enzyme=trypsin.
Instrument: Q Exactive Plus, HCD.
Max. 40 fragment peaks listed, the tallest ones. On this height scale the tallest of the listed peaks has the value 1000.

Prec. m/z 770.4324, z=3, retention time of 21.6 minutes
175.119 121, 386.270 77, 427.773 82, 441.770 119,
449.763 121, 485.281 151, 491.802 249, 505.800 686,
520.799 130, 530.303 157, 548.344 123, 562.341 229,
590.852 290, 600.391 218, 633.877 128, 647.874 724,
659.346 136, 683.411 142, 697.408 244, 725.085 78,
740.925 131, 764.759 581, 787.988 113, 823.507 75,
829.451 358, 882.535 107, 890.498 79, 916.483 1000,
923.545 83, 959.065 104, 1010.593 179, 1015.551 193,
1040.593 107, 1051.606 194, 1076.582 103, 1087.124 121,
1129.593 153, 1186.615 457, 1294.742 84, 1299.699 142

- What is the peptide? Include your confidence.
  1. (tmt)-RIPQSAQLGNVSGLENQLR 0.99

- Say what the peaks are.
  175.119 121 [y1], 386.270 77 [b1], 427.773 82 [?], 441.770 119 [b6++],
449.763 121 [?], 485.281 151 [?], 491.802 249 [?], 505.800 686 [b7++],
520.799 130 [?], 530.303 157 [y4], 548.344 123 [?], 562.341 229 [b8++],
590.852 290 [b9++], 600.391 218 [?], 633.877 128 [?], 647.874 724 [b10++],
659.346 136 [y5], 683.411 142 [?], 697.408 244 [b11++], 725.085 78 [?],
740.925 131 [b12++], 764.759 581 [precursor-NH3+++], 787.988 113 [?], 823.507 75 [?],
829.451 358 [y7], 882.535 107 [b6], 890.498 79 [b15++], 916.483 1000 [y8],
923.545 83 [?], 959.065 104 [?], 1010.593 179 [b7], 1015.551 193 [y9],
1040.593 107 [?], 1051.606 194 [?], 1076.582 103 [?], 1087.124 121 [?],
1129.593 153 [y10], 1186.615 457 [y11], 1294.742 84 [b10], 1299.699 142 [y12]

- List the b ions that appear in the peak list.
  b1, b6, b7, b8, b9, b10, b11, b12 and b15.

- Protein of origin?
  t-SNARE coiled-coil homology domain-containing protein (CTHT_0048070, G0SAW9, Chaetomium thermophilum), residues 141 to 159.

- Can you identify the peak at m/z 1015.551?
  m/z 1015.551 is identified as y9, representing the last 9 residues (VSGLENQLR), charge 1+.

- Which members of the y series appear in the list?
  y1, y4, y5, y7, y8, y9, y10, y11 and y12.